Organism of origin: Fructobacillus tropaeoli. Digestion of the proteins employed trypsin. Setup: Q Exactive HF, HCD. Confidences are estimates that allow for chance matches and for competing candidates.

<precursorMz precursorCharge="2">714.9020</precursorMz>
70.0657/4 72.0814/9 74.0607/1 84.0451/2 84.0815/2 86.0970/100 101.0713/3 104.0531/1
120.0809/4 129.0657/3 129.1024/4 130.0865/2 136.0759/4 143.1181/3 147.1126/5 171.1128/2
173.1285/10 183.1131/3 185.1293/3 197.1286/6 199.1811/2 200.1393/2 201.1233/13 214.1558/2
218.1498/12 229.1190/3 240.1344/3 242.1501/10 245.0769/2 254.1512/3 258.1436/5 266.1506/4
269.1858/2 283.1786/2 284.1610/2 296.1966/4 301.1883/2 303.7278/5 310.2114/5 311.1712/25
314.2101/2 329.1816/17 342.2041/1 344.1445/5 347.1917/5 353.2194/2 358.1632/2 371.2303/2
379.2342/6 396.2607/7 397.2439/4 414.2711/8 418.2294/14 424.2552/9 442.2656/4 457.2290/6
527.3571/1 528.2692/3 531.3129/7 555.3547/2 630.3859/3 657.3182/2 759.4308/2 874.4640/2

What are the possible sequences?
AGLSLLDEVIAEAK [almost certain]

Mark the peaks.
imm. V (72.0814), imm. E-H2O (84.0451), imm. K-NH3 (84.0815), imm. L/I (86.0970), a2 (101.0713), b2 (129.0657), y1-H2O (129.1024), y1-NH3 (130.0865), int. GL-CO (143.1181), y1 (147.1126), int. GL (171.1128), int. IA (185.1293), y2-H2O (200.1393), y2-NH3 (201.1233), a3 (214.1558), y2 (218.1498), int. LD (229.1190), int. GLS-H2O (240.1344), b3 (242.1501), int. DE (245.0769), int. GLS (258.1436), int. LSL-H2O (296.1966), a4 (301.1883), b4-H2O (311.1712), int. LSL (314.2101), b4 (329.1816), int. LLD (342.2041), int. DEV (344.1445), y3 (347.1917), int. LDE (358.1632), int. GLSL (371.2303), a5 (414.2711), y4 (418.2294), b5-H2O (424.2552), b5 (442.2656), int. LDEV (457.2290), a6 (527.3571), y5 (531.3129), b6 (555.3547), y6 (630.3859), y7 (759.4308)

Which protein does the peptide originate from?
Alanine--tRNA ligase (alaS, A0ABM9MYZ5), residues 375 to 388.